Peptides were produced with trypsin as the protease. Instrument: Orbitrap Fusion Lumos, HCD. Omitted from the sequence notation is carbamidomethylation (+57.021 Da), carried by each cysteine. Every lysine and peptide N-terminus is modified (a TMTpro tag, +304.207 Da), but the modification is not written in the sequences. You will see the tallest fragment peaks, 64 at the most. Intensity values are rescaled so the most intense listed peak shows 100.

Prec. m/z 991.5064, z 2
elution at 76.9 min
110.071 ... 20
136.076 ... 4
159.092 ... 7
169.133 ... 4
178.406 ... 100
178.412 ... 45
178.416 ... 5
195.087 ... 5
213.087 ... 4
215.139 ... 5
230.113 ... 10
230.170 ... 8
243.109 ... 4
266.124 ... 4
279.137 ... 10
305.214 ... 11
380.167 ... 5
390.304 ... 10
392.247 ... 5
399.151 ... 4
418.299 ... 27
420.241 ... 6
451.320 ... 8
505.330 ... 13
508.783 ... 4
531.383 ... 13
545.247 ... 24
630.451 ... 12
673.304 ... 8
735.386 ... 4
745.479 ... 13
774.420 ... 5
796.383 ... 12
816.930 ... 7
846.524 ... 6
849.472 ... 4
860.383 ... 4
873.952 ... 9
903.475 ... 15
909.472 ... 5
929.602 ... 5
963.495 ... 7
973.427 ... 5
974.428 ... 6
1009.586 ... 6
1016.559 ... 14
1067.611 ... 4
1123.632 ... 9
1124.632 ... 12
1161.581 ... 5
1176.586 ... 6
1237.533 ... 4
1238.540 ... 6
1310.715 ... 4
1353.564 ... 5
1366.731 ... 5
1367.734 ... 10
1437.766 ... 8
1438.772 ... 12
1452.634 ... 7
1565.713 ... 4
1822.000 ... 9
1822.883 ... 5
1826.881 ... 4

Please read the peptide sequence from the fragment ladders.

The precursor, m/z 991.5064 with charge state 2+, has neutral mass 1980.998 Da.

Starting from water plus a proton (19.018), the y series reads from the C-terminus:
y(n) 545.247: +526.229 = a gap that this step does not resolve
y(n) 673.304: +128.057 = possibly Q, or A + G (order not shown)
y(n) 973.427: +300.123 = possibly H + Y, or N + W (order not shown)
y(n) 1237.533: +264.106 = possibly T + Y (order not shown)
From the last y ion to the intact peptide (MH+): 744.47 = a gap that this step does not resolve

Here is the b series, read from the N-terminus and starting from a proton (1.007):
b1 418.299: +417.292 = L/I with the terminal +304.21
b2 531.383: +113.084 = L/I
b3 630.451: +99.068 = V
b4 745.479: +115.028 = D
b5 846.524: +101.045 = T
b6 1009.586: +163.062 = Y
b(n) 1123.632: +114.046 = a mass that would fit N, or G + G
b(n) 1366.731: +243.099 = possibly D + Q, or E + N, or G + W (order not shown)
b(n) 1437.766: +71.035 = A
Remaining mass between the last b ion and MH+ - H2O: 526.23 = a gap that this step does not resolve

Across the two ladders, b 1123.632 to the complement of y 673.304: 186.08 = W
Across the two ladders, b 1366.731 to the complement of y 673.304: 57.02 = G

So far the sequence reads LLVDTY{114.046}WGA{526.229}, with masses in place of the unread parts. Leu and Ile weigh the same, so both are written L.

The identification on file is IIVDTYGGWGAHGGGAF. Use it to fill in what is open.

114.046: GG, 114.043 by calculation
526.229: HGGGAF, 526.229 by calculation
Whole peptide: calculated 1981.002 Da, measured 1980.998.

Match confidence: very strong
Ions assigned: 545.247 [y6], 673.304 [y8], 973.427 [y11], 1237.533 [y13], 418.299 [b1], 531.383 [b2], 630.451 [b3], 745.479 [b4], 846.524 [b5], 1009.586 [b6], 1123.632 [b8], 1366.731 [b10], 1437.766 [b11], 390.304 [a1], 243.109 [internal GGGA], 266.124 [internal GAH], 110.071 [Imm-H], 136.076 [Imm-Y], 159.092 [Imm-W], 305.214 [intact tag], 974.428 [y11 iso1], 1124.632 [b8 iso1], 1238.540 [y13 iso1], 1438.772 [b11 iso1]